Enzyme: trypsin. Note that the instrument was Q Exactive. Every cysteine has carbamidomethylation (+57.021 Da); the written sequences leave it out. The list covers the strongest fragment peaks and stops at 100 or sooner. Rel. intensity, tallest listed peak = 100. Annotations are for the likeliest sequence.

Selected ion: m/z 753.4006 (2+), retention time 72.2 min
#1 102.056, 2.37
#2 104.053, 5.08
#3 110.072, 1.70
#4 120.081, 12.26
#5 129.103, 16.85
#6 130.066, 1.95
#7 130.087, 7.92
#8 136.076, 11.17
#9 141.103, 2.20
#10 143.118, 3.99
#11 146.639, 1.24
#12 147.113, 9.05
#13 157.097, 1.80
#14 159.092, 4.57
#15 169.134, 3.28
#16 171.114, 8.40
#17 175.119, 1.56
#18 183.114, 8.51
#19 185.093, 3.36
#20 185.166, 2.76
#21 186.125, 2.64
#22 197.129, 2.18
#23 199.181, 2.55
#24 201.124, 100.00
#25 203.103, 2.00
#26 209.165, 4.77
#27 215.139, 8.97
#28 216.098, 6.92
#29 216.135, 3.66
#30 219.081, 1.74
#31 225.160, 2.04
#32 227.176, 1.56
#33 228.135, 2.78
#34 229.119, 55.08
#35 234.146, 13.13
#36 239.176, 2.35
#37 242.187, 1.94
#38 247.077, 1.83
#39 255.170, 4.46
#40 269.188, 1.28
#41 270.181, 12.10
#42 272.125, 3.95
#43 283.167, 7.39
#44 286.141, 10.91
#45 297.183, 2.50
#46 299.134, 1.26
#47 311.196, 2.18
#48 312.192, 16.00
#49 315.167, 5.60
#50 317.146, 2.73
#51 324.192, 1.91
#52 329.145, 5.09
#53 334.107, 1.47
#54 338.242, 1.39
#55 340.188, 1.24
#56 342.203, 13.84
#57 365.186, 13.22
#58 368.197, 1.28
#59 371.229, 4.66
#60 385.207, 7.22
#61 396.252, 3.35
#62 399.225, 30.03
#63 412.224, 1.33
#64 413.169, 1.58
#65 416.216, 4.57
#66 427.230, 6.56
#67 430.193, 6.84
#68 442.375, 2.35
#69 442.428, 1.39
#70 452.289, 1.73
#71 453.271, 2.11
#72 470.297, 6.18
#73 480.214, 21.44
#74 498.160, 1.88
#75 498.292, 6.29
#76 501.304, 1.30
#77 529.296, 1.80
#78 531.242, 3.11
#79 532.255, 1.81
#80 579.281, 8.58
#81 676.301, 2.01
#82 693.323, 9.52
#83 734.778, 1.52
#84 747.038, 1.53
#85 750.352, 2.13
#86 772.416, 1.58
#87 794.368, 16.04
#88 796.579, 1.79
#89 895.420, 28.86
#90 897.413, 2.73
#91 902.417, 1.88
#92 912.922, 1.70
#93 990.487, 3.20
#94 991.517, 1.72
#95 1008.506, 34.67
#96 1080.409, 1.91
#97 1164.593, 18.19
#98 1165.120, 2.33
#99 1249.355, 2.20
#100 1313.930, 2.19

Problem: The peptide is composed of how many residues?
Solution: Peptide length = 14 residues.

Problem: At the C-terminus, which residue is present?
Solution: K, lysine.

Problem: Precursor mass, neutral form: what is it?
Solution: M = (m/z − 1.00728) × 2 = 1504.787 Da.

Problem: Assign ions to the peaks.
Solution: 104.053 (imm. M); 129.103 (y1-H2O); 130.087 (y1-NH3); 143.118 (int LG-CO); 147.113 (y1); 157.097 (int GV); 171.114 (int LG); 185.093 (int TT-H2O); 197.129 (int LT-H2O); 199.181 (int LL-CO); 201.124 (a2); 203.103 (int TT); 215.139 (int LT); 216.098 (int TN); 216.135 (y2-H2O); 219.081 (int MS); 227.176 (int LL); 229.119 (b2); 234.146 (y2); 247.077 (int DM); 270.181 (int LGV); 299.134 (int TTN-H2O); 315.167 (int TNV); 317.146 (int TTN); 324.192 (b3-H2O); 329.145 (int NVD); 334.107 (int DMS); 342.203 (b3); 365.186 (y3); 371.229 (a4); 399.225 (b4); 416.216 (int TTNV); 430.193 (int TNVD); 470.297 (a5); 480.214 (y4); 498.292 (b5); 579.281 (y5); 676.301 (y6-NH3); 693.323 (y6); 794.368 (y7); 895.420 (y8); 990.487 (y9-H2O); 1008.506 (y9); 1164.593 (y11)

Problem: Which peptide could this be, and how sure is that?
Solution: DLLGVLTTNVDMSK (secure, 99%)

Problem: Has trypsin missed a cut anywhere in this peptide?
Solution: No site was missed.

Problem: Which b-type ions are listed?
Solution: b2, b3, b4 and b5.

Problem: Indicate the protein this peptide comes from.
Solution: HAMP domain-containing protein (FUT82_11360, A0AAE6M8L6, Treponema phagedenis), residues 167 to 180; it is shared, with other genes numbering 1.